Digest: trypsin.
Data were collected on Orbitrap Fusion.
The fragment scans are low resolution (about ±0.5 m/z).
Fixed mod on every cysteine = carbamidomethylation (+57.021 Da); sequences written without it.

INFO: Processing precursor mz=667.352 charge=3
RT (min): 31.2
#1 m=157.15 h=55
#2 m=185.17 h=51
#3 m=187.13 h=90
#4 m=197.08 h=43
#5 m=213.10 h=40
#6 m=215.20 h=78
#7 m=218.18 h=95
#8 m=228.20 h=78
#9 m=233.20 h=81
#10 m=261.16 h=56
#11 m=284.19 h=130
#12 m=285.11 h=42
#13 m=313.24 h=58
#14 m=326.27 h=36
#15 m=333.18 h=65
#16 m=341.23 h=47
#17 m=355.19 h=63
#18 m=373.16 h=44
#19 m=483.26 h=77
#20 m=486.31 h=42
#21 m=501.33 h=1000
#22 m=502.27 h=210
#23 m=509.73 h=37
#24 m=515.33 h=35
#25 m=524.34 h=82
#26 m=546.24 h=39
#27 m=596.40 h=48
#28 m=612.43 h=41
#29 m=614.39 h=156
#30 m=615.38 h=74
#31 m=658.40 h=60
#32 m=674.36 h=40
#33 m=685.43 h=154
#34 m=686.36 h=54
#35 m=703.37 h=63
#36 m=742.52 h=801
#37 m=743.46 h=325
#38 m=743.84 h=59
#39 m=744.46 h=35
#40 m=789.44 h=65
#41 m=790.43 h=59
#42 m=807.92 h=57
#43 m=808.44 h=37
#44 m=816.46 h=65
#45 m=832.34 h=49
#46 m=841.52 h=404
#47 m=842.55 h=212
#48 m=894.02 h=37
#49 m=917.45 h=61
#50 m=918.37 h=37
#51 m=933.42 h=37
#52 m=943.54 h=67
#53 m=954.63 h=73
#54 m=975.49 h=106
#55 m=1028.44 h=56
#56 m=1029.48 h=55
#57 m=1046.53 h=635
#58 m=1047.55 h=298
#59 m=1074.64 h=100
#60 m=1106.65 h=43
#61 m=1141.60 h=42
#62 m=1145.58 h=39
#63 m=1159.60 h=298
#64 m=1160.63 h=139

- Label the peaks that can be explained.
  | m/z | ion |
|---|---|
| 218.18 | y2 |
| 333.18 | y3 |
| 501.33 | y5 |
| 614.39 | y6 |
| 685.43 | y7 |
| 742.52 | y8 |
| 841.52 | y9 |
| 954.63 | y10 |
| 215.20 | b2 |
| 546.24 | b5 |
| 674.36 | b6 |
| 789.44 | b7 |
| 975.49 | b8 |
| 1046.53 | b9 |
| 1159.60 | b10 |
| 658.40 | b12++ |
| 483.26 | y5-H2O |
| 596.40 | y6-H2O |
| 326.27 | b3-H2O |
| 1141.60 | b10-H2O |
| 187.13 | a2 |
| 502.27 | y5 isotope |
| 615.38 | y6 isotope |
| 686.36 | y7 isotope |
| 743.46 | y8 isotope |
| 842.55 | y9 isotope |
| 1047.55 | b9 isotope |
| 1160.63 | b10 isotope |

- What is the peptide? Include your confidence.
  LTESDKDWAIVGAIPADAK
Match probability: 99%

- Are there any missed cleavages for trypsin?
  Missed cleavage count: 1; located after K6.